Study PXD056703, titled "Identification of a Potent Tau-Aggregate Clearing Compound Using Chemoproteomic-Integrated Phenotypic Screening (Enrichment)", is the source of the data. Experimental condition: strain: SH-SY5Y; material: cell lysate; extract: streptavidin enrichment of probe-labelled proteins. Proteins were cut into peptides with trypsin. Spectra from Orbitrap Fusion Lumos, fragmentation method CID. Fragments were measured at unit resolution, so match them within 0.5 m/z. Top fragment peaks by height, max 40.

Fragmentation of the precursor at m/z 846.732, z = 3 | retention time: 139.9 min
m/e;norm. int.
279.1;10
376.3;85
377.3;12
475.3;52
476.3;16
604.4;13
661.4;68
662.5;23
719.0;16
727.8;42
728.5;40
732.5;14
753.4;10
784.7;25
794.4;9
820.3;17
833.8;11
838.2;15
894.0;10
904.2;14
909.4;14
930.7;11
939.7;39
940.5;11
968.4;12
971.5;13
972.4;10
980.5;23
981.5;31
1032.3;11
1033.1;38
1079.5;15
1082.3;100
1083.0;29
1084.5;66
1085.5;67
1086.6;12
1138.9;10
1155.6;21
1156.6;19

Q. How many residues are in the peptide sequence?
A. Length: 20 residues.

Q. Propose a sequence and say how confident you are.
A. DFPEYTFAIADEEDYAGEVK(+229.16), very strong

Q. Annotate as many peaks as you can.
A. 376.3 -> y1; 475.3 -> y2; 604.4 -> y3; 661.4 -> y4; 732.5 -> y5; 727.8 -> y11++; 784.7 -> y12++; 820.3 -> y13++; 1138.9 -> y18++; 753.4 -> b6; 971.5 -> b8; 1084.5 -> b9; 1155.6 -> b10; 904.2 -> b15++; 939.7 -> b16++; 1032.3 -> b18++; 1082.3 -> b19++; 719.0 -> y11-H2O++; 377.3 -> y1 M+1; 476.3 -> y2 M+1; 662.5 -> y4 M+1; 972.4 -> b8 M+1; 1156.6 -> b10 M+1

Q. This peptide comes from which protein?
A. Protein disulfide-isomerase A4 (PDIA4, P13667), residues 444 to 463.

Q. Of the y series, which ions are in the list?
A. y1, y2, y3, y4, y5, y11, y12, y13 and y18.

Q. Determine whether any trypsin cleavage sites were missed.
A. No site was missed.

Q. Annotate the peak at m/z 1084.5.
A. At m/z 1084.5: b9, corresponding to the first 9 residues (DFPEYTFAI), charge 1+.